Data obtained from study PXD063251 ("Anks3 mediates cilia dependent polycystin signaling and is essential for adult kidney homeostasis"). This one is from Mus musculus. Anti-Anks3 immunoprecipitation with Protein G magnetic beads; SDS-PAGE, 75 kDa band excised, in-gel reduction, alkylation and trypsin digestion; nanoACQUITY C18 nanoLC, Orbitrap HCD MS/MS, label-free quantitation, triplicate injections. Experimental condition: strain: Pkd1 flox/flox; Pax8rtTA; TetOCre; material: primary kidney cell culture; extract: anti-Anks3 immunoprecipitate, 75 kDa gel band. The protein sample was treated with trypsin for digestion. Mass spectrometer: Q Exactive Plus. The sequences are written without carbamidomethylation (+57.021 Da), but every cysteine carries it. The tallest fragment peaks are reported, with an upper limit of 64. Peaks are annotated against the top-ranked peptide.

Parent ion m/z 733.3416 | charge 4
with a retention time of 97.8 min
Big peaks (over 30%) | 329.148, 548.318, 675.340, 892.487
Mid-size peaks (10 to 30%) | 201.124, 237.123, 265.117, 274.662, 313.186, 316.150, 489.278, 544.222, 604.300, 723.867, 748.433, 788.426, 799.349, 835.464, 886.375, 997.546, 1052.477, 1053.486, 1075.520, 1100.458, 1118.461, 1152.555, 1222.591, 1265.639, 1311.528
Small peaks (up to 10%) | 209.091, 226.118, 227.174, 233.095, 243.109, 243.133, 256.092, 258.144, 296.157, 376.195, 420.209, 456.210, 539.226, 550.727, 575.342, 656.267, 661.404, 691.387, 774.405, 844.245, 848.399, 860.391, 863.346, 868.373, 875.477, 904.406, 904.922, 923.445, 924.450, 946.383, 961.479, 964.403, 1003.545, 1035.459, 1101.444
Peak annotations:
m/z 548.32: y4
m/z 274.66: y4^2+
m/z 661.40: y5
m/z 748.43: y6
m/z 835.46: y7
m/z 892.49: y8
m/z 201.12: b2
m/z 316.15: b3
m/z 456.21: b5-H2O
Top hit: SLDSAETYSQHAQSLDGTM[+15.9949]GSSIPLYR
Match confidence: 0.90
PTMs: oxidation on M19; Monoisotopic mass: 2929.3400 Da; Mass error: -0.9 ppm; Bond coverage: 7 of 26; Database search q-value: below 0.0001; Precursor neutral mass: 2929.337 Da